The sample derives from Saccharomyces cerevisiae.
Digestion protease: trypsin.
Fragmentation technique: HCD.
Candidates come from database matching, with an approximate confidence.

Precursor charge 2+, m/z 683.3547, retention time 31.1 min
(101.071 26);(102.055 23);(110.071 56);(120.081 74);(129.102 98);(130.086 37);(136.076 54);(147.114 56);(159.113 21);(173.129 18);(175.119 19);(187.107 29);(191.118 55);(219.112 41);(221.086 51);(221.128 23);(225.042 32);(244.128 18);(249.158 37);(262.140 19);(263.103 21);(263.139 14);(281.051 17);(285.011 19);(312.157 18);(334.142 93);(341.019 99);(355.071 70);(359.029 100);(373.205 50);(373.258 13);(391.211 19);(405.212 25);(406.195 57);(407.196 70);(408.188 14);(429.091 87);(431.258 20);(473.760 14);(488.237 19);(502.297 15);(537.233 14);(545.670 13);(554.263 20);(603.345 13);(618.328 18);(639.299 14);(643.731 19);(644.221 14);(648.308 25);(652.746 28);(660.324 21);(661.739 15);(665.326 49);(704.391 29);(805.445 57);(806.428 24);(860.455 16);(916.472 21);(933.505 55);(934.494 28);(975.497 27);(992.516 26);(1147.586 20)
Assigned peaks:
147.114,y1 +K
431.258,y4 +NGI
502.297,y5 +A
603.345,y6 +T
704.391,y7 +T
805.445,y8 +T
933.505,y9 +Q
1147.586,y11 +DV
219.112,b2 +AF
334.142,b3 +D
129.102,y1-H2O
130.086,y1-NH3
916.472,y9-NH3
191.118,a2
101.071,immonium Q
120.081,immonium F
What it could be:
* AFDVQTTTANGIK (high, 99%)
Mods: none; Share of listed intensity explained: 32%; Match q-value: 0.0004; Protein: Non-selective voltage-gated ion channel 1 (POR1, P04840); Protein positions: 28-40; Measured neutral mass: 1364.695 Da; Cleavage: one end was not made by the enzyme; Residues the ladder does not order: A1-F2, N10-I12